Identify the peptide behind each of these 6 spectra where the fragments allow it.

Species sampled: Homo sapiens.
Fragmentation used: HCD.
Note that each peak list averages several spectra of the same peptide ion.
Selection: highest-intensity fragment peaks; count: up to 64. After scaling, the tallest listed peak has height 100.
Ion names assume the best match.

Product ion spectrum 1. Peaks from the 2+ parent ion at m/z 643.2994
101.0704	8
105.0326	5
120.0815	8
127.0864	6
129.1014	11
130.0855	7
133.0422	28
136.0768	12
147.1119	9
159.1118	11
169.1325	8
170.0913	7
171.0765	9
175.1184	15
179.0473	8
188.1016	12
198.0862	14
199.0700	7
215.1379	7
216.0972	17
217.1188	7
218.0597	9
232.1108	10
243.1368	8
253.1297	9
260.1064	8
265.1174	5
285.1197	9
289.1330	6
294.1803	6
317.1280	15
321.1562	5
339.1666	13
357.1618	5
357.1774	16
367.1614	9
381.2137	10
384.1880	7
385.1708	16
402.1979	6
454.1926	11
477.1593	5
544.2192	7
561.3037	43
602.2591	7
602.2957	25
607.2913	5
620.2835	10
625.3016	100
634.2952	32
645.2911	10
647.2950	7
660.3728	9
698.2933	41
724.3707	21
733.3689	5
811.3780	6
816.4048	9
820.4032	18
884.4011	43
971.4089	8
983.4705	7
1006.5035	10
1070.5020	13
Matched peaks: 147.1119 y(1) +K | 294.1803 y(2) +F | 381.2137 y(3) +S | 625.3016 y(5) +PM(ox) | 724.3707 y(6) +V | 884.4011 y(7) +C(cam) | 983.4705 y(8) +V | 1070.5020 y(9) +S | 216.0972 b(2) +QS | 402.1979 b(4) +SV | 129.1014 y(1)-H2O | 130.0855 y(1)-NH3 | 561.3037 y(5)-CH4SO | 607.2913 y(5)-H2O | 660.3728 y(6)-CH4SO | 820.4032 y(7)-CH4SO | 1006.5035 y(9)-CH4SO | 198.0862 b(2)-H2O | 199.0700 b(2)-NH3 | 285.1197 b(3)-H2O | 384.1880 b(4)-H2O | 385.1708 b(4)-NH3 | 544.2192 b(5)-H2O | 101.0704 a(1) | 188.1016 a(2) | 634.2952 parent-H2O++ | 232.1108 internal VC(cam)-CO | 260.1064 internal VC(cam) | 357.1618 internal C(cam)VP | 120.0815 imm F | 133.0422 imm C(cam)
Candidate: QSSVC(cam)VPM(ox)SFK [99%]
Bonds covered: 8 of 10
Protein match: Keratin-associated protein 12-2 (KRTAP12-2, P59991)
Protein positions: 61-71

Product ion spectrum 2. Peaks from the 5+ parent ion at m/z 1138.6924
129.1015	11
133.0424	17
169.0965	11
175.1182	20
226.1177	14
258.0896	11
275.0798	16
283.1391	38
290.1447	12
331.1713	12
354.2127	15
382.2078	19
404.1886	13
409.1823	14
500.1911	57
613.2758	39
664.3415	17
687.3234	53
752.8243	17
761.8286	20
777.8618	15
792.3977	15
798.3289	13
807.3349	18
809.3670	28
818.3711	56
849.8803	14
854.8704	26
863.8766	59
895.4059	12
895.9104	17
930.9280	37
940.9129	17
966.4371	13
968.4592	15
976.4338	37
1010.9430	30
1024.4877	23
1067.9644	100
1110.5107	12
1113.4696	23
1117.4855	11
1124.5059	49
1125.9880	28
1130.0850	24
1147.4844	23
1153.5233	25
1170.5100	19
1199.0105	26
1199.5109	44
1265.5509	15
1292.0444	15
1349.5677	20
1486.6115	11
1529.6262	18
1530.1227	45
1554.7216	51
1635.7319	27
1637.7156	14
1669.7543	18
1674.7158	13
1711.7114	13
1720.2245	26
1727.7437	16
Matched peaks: 175.1182 y(1) +R | 290.1447 y(2) +D | 404.1886 y(3) +N | 664.3415 y(5) +FL | 792.3977 y(6) +Q | 1024.4877 y(8) +TM | 1153.5233 y(9) +E | 1554.7216 y(13) | 777.8618 y(13)++ | 1265.5509 b(11) | 1117.4855 b(20)-H2O++ | 133.0424 imm C(cam)
Candidate: SRPC(cam)VPPSC(cam)HSC(cam)TLPGAC(cam)NIPANVSNC(cam)NWFC(cam)EGSFNGSEKETMQFLNDR [60%] / something else [40%]

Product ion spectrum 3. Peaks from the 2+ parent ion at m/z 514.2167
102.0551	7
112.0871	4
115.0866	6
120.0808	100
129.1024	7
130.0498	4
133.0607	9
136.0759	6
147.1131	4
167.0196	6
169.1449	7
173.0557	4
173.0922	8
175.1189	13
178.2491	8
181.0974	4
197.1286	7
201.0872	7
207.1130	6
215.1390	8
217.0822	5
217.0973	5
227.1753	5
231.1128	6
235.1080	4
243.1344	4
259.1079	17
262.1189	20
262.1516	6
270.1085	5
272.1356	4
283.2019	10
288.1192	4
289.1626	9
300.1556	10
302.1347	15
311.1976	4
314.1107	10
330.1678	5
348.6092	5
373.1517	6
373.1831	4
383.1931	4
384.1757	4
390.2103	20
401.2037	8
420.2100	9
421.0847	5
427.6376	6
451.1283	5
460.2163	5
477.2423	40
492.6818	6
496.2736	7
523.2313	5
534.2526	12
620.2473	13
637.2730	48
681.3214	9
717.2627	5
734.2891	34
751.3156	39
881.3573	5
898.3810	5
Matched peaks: 133.0607 y(1) +N | 289.1626 y(2) +R | 390.2103 y(3) +T | 477.2423 y(4) +S | 637.2730 y(5) +C(cam) | 751.3156 y(6) +N | 898.3810 y(7) +F | 130.0498 b(1) +(ac)-S | 272.1356 y(2)-NH3 | 373.1831 y(3)-NH3 | 460.2163 y(4)-NH3 | 620.2473 y(5)-NH3 | 734.2891 y(6)-NH3 | 881.3573 y(7)-NH3 | 259.1079 b(2)-H2O | 373.1517 b(3)-H2O | 102.0551 a(1) | 262.1189 internal FN | 112.0871 imm R-NH3 | 120.0808 imm F
Candidate: (ac)-SFNC(cam)STRN [99%]
Bonds covered: 7 of 7
Protein match: Keratin-associated protein 11-1 (KRTAP11-1, Q8IUC1)
Protein positions: 2-9

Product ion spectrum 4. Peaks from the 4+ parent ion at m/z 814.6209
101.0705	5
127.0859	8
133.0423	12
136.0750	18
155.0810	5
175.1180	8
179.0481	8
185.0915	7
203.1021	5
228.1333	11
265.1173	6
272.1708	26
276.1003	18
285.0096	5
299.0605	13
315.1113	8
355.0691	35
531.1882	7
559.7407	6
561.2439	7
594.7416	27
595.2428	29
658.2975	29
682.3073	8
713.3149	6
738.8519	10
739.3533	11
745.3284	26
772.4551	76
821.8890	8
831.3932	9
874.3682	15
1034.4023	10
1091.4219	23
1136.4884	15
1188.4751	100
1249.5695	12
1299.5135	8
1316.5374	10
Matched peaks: 175.1180 y(1) +R | 272.1708 y(2) +P | 561.2439 y(4) +C(cam)E | 658.2975 y(5) +P | 745.3284 y(6) +S | 874.3682 y(7) +E | 1034.4023 y(8) +C(cam) | 1091.4219 y(9) +G | 1188.4751 y(10) +P | 594.7416 y(10)++ | 1316.5374 y(11) +Q | 1299.5135 y(11)-NH3 | 559.7407 b(11)-NH3++ | 127.0859 internal PG-CO | 155.0810 internal PG | 185.0915 internal SP | 203.1021 internal TT | 228.1333 internal IN | 265.1173 internal TY | 315.1113 internal PGC(cam) | 531.1882 internal PGC(cam)ES | 101.0705 imm Q | 133.0423 imm C(cam) | 136.0750 imm Y | 595.2428 y(10)++ M+1
Candidate: NNC(cam)HPTPGLSGINLTTYVQPGC(cam)ESPC(cam)EPR [90%]
Bonds covered: 10 of 28
Protein match: Keratin-associated protein 3-1 (KRTAP3-1, Q9BYR8)
Protein positions: 69-97

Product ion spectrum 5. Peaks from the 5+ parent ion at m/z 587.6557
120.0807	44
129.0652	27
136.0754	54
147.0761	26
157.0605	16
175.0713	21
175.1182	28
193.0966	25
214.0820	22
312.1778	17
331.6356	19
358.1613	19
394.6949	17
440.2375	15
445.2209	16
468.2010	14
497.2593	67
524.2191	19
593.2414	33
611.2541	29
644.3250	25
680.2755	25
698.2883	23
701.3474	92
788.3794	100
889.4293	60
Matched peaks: 175.1182 y(1) +R | 312.1778 y(2) +H | 440.2375 y(3) +Q | 497.2593 y(4) +G | 644.3250 y(5) +F | 701.3474 y(6) +G | 788.3794 y(7) +S | 394.6949 y(7)++ | 889.4293 y(8) +T | 445.2209 y(8)++ | 524.2191 b(6) | 611.2541 b(7) +S | 698.2883 b(8) +S | 593.2414 b(7)-H2O | 680.2755 b(8)-H2O | 147.0761 internal SS-CO | 157.0605 internal SS-H2O | 175.0713 internal SS | 120.0807 imm F | 136.0754 imm Y
Candidate: GQHGSGSSQSSGYGQHGSSSGQTSGFGQHR [90%]
Bonds covered: 11 of 29
Protein match: Filaggrin-2 (FLG2, Q5D862)
Protein positions: 846-875

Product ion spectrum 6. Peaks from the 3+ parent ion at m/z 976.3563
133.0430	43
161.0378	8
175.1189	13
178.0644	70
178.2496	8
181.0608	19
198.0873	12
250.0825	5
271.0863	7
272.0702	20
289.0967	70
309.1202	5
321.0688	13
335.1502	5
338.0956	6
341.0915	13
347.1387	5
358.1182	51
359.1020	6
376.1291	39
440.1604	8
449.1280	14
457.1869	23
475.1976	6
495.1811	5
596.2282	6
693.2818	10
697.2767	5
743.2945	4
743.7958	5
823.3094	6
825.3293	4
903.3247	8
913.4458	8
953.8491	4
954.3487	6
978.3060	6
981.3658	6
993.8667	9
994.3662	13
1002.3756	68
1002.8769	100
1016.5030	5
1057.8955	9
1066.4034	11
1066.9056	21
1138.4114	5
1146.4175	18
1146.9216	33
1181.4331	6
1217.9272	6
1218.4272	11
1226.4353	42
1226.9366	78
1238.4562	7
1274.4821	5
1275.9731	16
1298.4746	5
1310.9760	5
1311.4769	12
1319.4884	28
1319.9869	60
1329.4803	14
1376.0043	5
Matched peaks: 175.1189 y(1) +R | 335.1502 y(2) +C(cam) | 495.1811 y(3) +C(cam) | 596.2282 y(4) +T | 697.2767 y(5) +T | 825.3293 y(6) +Q | 1329.4803 y(10) | 743.2945 y(11)++ +R | 823.3094 y(12)++ +C(cam) | 903.3247 y(13)++ +C(cam) | 953.8491 y(14)++ +T | 376.1291 b(3) +C(cam)SQ | 1311.4769 y(10)-H2O | 358.1182 b(3)-H2O | 359.1020 b(3)-NH3 | 133.0430 a(1) | 743.7958 y(11)++ M+1 | 954.3487 y(14)++ M+1
Candidate: C(cam)SQDLC(cam)QETC(cam)C(cam)RPSC(cam)C(cam)QTTC(cam)C(cam)R [70%] / C(cam)QSDLC(cam)QETC(cam)C(cam)RPSC(cam)C(cam)QTTC(cam)C(cam)R [30%]
These differ by one swap of neighbours.